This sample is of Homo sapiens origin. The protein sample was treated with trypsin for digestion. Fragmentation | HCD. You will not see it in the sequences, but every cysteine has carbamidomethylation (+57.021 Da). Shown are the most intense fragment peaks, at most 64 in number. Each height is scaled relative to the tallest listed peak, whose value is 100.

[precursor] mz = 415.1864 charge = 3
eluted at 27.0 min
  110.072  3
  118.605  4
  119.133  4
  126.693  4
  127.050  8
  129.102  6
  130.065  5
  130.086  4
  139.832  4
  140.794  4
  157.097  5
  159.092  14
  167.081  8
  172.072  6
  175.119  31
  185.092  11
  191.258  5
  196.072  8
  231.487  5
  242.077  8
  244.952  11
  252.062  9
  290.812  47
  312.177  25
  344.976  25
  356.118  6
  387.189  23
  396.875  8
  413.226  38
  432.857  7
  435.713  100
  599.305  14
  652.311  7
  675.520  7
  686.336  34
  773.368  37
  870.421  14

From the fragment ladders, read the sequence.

The precursor is at m/z 415.1864, its charge is 3+, and its neutral mass is 1242.537 Da.

y-ion series, C-terminus onward, starting at 19.018 (water plus a proton):
y1 175.119: +156.101 = R
y2 312.177: +137.058 = H
y3 413.226: +101.049 = T
y4 599.305: +186.079 = W
y5 686.336: +87.031 = S
y6 773.368: +87.032 = S
y7 870.421: +97.053 = P
Subtract the last y ion from the whole peptide (MH+): 373.12 = a gap (residues unknown)

Partial sequence: [373.12]PSSWTHR.

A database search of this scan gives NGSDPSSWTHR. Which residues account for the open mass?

373.12 = NGSD (calculated 373.123)
Peptide mass: 1242.538 Da (calculated).

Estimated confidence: firm
Matched peaks: 175.119 (y1); 312.177 (y2); 413.226 (y3); 599.305 (y4); 686.336 (y5); 773.368 (y6); 387.189 (y6++); 870.421 (y7); 435.713 (y7++); 172.072 (b2); 242.077 (b3-NH3); 356.118 (b4-H2O); 157.097 (int(PS-CO)); 167.081 (int(PS-H2O)); 185.092 (int(PS)); 110.072 (imm. H); 159.092 (imm. W)